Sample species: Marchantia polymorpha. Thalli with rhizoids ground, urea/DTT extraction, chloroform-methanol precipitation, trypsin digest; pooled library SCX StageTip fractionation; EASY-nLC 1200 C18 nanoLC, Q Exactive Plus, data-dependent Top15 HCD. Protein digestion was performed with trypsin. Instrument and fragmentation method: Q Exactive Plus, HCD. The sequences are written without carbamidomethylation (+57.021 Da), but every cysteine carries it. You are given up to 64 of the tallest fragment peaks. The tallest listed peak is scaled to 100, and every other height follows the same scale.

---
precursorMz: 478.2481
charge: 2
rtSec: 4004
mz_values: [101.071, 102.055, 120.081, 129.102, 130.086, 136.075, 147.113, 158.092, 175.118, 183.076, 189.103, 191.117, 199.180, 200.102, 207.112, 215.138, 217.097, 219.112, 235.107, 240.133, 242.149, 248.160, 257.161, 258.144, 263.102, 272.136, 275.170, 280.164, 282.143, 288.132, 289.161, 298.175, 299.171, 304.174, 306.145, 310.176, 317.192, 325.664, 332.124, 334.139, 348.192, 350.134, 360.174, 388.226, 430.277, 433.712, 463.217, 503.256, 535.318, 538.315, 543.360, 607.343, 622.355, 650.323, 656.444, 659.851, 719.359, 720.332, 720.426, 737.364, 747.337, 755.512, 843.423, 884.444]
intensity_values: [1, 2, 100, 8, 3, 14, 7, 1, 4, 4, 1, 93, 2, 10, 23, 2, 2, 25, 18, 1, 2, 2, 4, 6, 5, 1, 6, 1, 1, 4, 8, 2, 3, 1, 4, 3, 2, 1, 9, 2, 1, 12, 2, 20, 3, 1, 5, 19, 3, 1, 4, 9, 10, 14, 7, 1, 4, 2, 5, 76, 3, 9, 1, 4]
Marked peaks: 147.113 is y1 +K; 275.170 is y2 +Q; 535.318 is y4 +FL; 622.355 is y5 +S; 884.444 is y7 +FD; 219.112 is b2 +AF; 334.139 is b3 +D; 129.102 is y1-H2O; 130.086 is y1-NH3; 257.161 is y2-H2O; 258.144 is y2-NH3; 191.117 is a2; 306.145 is a3; 207.112 is internal-SF-CO; 217.097 is internal-SF-H2O; 235.107 is internal-SF; 242.149 is internal-LQ; 263.102 is internal-FD; 332.124 is internal-FDS-H2O; 348.192 is internal-SFL; 350.134 is internal-FDS; 463.217 is internal-DSFL; 101.071 is imm. Q; 120.081 is imm. F
Peptide: AFDSFLQK 0.99
Modifications: none; Molecular formula: C45H66N10O13; Explained intensity: 58%; Backbone bonds with an ion: 6 of 7; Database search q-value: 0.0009; Neutral mass: 954.482 Da; Stretches of unproven order: F5-L6